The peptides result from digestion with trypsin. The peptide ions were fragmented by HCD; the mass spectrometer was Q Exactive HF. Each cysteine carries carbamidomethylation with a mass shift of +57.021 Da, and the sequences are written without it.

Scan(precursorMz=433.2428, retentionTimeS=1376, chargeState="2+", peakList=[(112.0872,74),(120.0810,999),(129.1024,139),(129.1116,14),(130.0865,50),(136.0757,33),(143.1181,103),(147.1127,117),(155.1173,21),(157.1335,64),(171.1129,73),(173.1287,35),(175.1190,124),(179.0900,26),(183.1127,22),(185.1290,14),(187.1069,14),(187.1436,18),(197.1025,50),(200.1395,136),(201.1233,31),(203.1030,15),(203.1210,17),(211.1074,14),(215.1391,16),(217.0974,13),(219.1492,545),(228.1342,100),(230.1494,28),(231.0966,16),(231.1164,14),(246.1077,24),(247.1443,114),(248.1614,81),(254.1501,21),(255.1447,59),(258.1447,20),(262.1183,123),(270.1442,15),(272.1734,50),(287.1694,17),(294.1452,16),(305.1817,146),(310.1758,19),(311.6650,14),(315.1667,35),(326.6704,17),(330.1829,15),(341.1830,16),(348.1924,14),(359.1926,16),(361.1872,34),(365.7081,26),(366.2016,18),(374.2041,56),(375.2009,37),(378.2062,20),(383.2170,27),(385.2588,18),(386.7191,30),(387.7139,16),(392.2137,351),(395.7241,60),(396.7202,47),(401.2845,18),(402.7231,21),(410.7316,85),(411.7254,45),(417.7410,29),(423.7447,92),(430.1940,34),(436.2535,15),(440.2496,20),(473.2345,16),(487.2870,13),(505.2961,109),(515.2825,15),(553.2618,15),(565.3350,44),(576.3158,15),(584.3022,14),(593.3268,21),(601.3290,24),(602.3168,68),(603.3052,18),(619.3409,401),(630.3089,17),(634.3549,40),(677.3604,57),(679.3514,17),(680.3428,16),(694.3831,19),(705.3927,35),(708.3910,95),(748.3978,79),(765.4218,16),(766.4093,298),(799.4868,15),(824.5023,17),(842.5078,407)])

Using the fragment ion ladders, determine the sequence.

The precursor appears at m/z 433.2428 with charge 2+; its neutral mass is 864.471 Da.

From a start of water plus a proton (19.018), the y ions read from the C-terminal end:
y1 147.1127: +128.0949 = K
y2 248.1614: +101.0487 = T
y3 305.1817: +57.0203 = G
y4 392.2137: +87.0320 = S
y5 505.2961: +113.0824 = L/I
y6 619.3409: +114.0448 = N
y7 766.4093: +147.0684 = F
Gap from the last y ion to MH+: 99.07 = V

b series, read from the N-terminus, starting from a proton (1.007):
b2 247.1443: +246.1370 = a gap that could be F + V
b3 361.1872: +114.0429 = N

Assigned peptide VFNISGTK, theoretical mass 864.471 Da. Note that the steps do not separate L from I.

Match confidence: 0.99
Annotation:
mz,ion
120.0810,F immonium
129.1024,y1-H2O
130.0865,y1-NH3
147.1127,y1
173.1287,int. IS-CO
183.1127,int. IS-H2O
200.1395,int. NI-CO
201.1233,int. IS
219.1492,a2
228.1342,int. NI
230.1494,y2-H2O
246.1077,int. SGT
247.1443,b2
248.1614,y2
258.1447,int. ISG
262.1183,int. FN
287.1694,y3-H2O
305.1817,y3
310.1758,y6(2+)
315.1667,int. NIS
359.1926,int. ISGT
361.1872,b3
374.2041,y4-H2O
375.2009,int. FNI
392.2137,y4
487.2870,y5-H2O
505.2961,y5
601.3290,y6-H2O
602.3168,y6-NH3
619.3409,y6
748.3978,y7-H2O
766.4093,y7